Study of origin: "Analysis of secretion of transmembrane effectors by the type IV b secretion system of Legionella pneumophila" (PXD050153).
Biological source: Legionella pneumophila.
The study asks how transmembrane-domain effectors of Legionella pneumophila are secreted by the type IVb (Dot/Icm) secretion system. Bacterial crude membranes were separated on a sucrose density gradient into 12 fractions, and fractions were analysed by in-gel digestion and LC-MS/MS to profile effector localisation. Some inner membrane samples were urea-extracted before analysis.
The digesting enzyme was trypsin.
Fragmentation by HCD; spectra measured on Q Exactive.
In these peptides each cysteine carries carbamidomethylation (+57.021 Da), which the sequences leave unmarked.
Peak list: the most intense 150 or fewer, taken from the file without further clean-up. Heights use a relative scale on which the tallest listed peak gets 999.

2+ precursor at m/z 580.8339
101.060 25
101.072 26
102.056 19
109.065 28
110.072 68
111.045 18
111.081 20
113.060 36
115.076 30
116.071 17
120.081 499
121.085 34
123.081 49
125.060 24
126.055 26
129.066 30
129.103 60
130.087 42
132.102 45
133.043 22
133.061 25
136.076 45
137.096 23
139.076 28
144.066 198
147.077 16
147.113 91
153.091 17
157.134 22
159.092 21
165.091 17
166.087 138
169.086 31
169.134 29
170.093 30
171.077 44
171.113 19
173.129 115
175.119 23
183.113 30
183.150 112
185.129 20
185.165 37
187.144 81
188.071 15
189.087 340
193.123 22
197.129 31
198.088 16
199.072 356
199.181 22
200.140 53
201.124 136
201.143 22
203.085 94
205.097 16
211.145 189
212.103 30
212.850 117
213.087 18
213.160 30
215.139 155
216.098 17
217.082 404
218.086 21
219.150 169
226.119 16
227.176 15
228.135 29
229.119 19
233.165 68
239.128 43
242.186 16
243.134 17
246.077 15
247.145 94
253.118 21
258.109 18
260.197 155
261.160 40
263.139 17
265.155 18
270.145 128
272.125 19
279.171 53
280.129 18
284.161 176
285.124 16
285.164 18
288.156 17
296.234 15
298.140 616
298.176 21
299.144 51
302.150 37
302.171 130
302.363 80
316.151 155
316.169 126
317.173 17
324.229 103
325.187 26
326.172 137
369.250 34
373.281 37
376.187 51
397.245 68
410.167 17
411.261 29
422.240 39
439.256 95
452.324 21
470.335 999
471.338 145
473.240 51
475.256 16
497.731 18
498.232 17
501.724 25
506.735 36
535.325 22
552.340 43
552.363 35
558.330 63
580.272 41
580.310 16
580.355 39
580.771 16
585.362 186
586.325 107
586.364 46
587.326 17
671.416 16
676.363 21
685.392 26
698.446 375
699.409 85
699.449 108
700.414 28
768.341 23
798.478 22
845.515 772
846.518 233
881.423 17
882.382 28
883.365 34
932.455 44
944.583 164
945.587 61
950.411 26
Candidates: {"DTVFIDPLIK": "99%"}
Modified residues: none | Formula: C55H89N11O16 | Intensity explained: 65% | Cleavages seen: 8 of 9 | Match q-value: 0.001 | Order taken from the database: D1-T2
Ions assigned:
F immonium 120.08
F immonium isotope 121.09
y_1-H2O 129.10
y_1-NH3 130.09
y_1 147.11
TV-CO internal 173.13
TV-H2O internal 183.11
PL-CO internal 183.15
a_2 189.09
b_2-H2O 199.07
LI-CO internal 199.18
TV internal 201.12
PL internal 211.15
DP internal 213.09
b_2 217.08
b_2 isotope 218.09
VF-CO internal 219.15
LI internal 227.18
ID internal 229.12
FI-CO internal 233.17
y_2-H2O 242.19
VF internal 247.15
y_2 260.20
FI internal 261.16
a_3 288.16
b_3-H2O 298.14
b_3-H2O isotope 299.14
b_3 316.15
PLI internal 324.23
IDP internal 326.17
y_3 373.28
FID internal 376.19
IDPL internal 439.26
y_4-H2O 452.32
y_4 470.34
y_4 isotope 471.34
FIDP internal 473.24
VFID internal 475.26
y_5 585.36
y_5 isotope 586.36
y_6 698.45
y_6 isotope 699.45
y_7 845.52
y_7 isotope 846.52
y_8 944.58
y_8 isotope 945.59